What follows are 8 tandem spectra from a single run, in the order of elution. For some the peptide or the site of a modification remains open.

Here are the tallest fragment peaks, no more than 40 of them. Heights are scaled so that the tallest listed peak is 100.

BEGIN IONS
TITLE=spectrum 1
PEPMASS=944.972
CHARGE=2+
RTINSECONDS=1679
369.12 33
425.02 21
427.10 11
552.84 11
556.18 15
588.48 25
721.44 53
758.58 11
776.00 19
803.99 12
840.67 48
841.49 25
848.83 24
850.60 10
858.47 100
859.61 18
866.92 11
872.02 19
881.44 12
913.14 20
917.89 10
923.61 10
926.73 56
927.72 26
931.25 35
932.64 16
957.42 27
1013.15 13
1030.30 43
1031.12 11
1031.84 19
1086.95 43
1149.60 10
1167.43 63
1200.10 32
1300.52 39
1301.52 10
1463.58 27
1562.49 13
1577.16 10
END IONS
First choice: TSHVYTLEVHPDNTFK picked at isotope +1 [secure]
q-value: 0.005
Peak assignments: {"y6+": 721.44, "y7+": 858.47, "y8+": 957.42, "y11+": 1300.52, "y12+": 1463.58, "y13+": 1562.49, "y14++": 850.60, "b4+": 425.02, "b8+": 931.25, "b9+": 1030.30, "b10+": 1167.43, "b10-H2O+": 1149.60, "y7+ isotope": 859.61, "b9+ isotope": 1031.12, "y11+ isotope": 1301.52}

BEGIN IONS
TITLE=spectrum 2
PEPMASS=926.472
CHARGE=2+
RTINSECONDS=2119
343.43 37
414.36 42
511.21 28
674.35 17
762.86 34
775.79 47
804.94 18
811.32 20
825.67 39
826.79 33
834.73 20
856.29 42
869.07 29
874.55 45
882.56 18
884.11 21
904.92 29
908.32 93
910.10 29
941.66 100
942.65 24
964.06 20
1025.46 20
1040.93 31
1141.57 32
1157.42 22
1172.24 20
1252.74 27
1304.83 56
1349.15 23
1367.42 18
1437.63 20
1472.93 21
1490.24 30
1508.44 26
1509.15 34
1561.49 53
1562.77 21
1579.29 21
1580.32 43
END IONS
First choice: STTGSIYTVDGGNIAAAPR picked at isotope +1 [secure]
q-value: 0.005
Peak assignments: {"y3+": 343.43, "y4+": 414.36, "y10+": 941.66, "y11+": 1040.93, "y12+": 1141.57, "y13+": 1304.83, "b8+": 811.32, "b10+": 1025.46, "b15+": 1437.63, "b17-NH3+": 1562.77, "y18++ or a9+": 882.56, "y10+ isotope": 942.65}

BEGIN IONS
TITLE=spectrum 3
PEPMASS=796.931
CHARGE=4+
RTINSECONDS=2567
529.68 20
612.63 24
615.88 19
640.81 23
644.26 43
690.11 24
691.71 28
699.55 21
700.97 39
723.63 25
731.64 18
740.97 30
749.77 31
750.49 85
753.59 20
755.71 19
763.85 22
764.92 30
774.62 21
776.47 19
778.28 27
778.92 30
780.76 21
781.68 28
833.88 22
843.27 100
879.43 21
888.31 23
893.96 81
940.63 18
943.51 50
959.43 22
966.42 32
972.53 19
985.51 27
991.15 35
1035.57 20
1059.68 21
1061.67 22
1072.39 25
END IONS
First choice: LVSETLKDDPSIVTVSVNPASGKDSDIQLR picked at isotope +1 [probable]
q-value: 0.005
Peak assignments: {"y5+": 644.26, "y13++": 700.97, "y17++": 893.96, "y18++": 943.51, "b13++": 699.55, "b14++": 749.77, "b28+++": 966.42, "b18-H2O++": 940.63, "b16++ or y16++": 843.27, "y28+++ or y19-H2O++": 991.15}

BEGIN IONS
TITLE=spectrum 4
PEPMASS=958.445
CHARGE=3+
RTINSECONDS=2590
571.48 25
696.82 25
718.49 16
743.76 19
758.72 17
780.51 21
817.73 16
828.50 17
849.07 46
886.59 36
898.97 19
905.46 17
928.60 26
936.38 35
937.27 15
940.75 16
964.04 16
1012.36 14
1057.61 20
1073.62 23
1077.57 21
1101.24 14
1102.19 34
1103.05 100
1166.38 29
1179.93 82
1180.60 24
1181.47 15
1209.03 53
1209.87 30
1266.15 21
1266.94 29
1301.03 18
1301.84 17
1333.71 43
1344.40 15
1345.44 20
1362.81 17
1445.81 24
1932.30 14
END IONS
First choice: ANGVDGGVAVLC[Carbamidomethyl]QGEGPVVGDAM[Oxidation]C[Carbamidomethyl]RDPR picked at isotope +1 [uncertain]; else AN[Deamidated]GVDGGVAVLC[Carbamidomethyl]QGEGPVVGDAM[Oxidation]C[Carbamidomethyl]RDPR [outside chance]
A deamidated peptide is hard to tell from a heavier isotope of the unmodified one.
Peak assignments, assuming the first: {"y13+": 1445.81, "y20++": 1102.19, "y22++": 1179.93, "y23++": 1209.03, "y24++": 1266.15, "y26++": 1344.40, "b7+": 571.48, "b22++": 1012.36, "b26++": 1301.03, "y19-H2O++": 1057.61, "b11-NH3+": 936.38, "b11-NH3+ isotope": 937.27}

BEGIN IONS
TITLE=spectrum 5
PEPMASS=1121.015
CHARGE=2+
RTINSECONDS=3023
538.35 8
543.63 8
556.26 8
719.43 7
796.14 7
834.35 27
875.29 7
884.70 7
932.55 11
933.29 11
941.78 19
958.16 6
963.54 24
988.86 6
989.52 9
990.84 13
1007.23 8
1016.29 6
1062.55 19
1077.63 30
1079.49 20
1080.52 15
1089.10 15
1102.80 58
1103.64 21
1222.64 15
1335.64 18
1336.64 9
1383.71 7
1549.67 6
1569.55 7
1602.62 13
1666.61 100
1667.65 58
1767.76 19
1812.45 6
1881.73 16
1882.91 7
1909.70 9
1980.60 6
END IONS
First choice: GSTINTPSM[Oxidation]LC[Carbamidomethyl]VEDC[Carbamidomethyl]LDALK picked at isotope +1 [probable]
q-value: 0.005
Peak assignments: {"y6+": 719.43, "y7+": 834.35, "y8+": 963.54, "y9+": 1062.55, "y10+": 1222.64, "y11+": 1335.64, "y13+": 1569.55, "y14+": 1666.61, "y15+": 1767.76, "y15++": 884.70, "y16+": 1881.73, "y16++": 941.78, "b17+": 1909.70, "b18+": 1980.60, "y15-H2O++": 875.29, "y16-H2O++": 932.55, "y17-H2O++": 988.86, "b6-H2O+": 556.26, "y11+ isotope": 1336.64, "y14+ isotope": 1667.65, "y16+ isotope": 1882.91}

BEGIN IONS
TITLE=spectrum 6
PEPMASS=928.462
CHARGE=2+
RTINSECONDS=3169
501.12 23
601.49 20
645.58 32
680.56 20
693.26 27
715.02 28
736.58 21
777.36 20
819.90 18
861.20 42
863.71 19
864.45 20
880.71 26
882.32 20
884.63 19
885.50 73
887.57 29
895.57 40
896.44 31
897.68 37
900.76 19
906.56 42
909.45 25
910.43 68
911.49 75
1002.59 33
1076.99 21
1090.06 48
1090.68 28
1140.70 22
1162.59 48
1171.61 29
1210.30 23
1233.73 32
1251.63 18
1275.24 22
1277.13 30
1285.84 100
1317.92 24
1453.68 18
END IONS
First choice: YGVLM[Oxidation]IC[Carbamidomethyl]DEIQTGLAR picked at isotope +1 [favoured]
Peak assignments: {"y6+": 645.58, "y8+": 887.57, "y9+": 1002.59, "y10+": 1162.59, "b6+": 693.26}

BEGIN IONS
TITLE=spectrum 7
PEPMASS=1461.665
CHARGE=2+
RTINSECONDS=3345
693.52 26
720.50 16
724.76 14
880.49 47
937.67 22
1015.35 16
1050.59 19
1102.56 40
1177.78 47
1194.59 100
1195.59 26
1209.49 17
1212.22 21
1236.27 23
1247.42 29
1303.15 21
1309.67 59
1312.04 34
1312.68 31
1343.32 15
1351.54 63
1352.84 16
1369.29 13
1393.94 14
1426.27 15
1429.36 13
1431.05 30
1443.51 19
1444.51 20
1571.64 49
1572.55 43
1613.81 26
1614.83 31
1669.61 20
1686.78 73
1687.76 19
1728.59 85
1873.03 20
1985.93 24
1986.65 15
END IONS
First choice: AIDSIQHDGLWDVYDKEIMGAC[Carbamidomethyl]TER [secure]
Peak assignments: {"y6+": 693.52, "y10+": 1194.59, "y11+": 1309.67, "y13+": 1571.64, "y14+": 1686.78, "y15+": 1873.03, "y20++": 1212.22, "y22++": 1312.04, "y24++": 1426.27, "b8+": 880.49, "b10+": 1050.59, "b12+": 1351.54, "b14+": 1613.81, "b15+": 1728.59, "y14-NH3+": 1669.61, "y22-H2O++": 1303.15, "b9+ or y8+": 937.67, "y16+ or b17+": 1985.93, "y10+ isotope": 1195.59, "y13+ isotope": 1572.55, "b14+ isotope": 1614.83, "y14+ isotope": 1687.76}

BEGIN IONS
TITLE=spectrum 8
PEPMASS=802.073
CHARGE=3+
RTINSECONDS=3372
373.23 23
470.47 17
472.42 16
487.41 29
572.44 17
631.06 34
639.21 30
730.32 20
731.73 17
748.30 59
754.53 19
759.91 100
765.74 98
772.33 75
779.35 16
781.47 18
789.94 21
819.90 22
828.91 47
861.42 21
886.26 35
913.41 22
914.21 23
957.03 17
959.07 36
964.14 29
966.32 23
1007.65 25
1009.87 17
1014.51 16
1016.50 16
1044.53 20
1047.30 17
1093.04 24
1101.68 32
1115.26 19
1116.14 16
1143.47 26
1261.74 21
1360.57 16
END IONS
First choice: TTASLSELQIVGDDLLC[Carbamidomethyl]TNPEK [probable]
Peak assignments: {"y3+": 373.23, "y6+": 748.30, "y7+": 861.42, "y11++": 631.06, "y12+": 1360.57, "y17++": 966.32, "y20++": 1101.68, "b10+": 1044.53, "b11++": 572.44, "b15++": 772.33, "b16++": 828.91, "b19++": 1016.50, "y6-H2O+": 730.32, "y17-H2O++": 957.03, "b16-H2O++": 819.90, "b19-H2O++": 1007.65, "b9-H2O+ or y16-H2O++": 913.41, "y20-NH3++ or y20-H2O++": 1093.04}

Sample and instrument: Sample conditions: organism: Thraustochytrium sp; strain: ATCC 26185; material: cells; treatment: NaCl 0 g/L. Protease used: trypsin. Fragmentation used: CID. Low-resolution MS/MS; allow 0.5 m/z on fragment masses.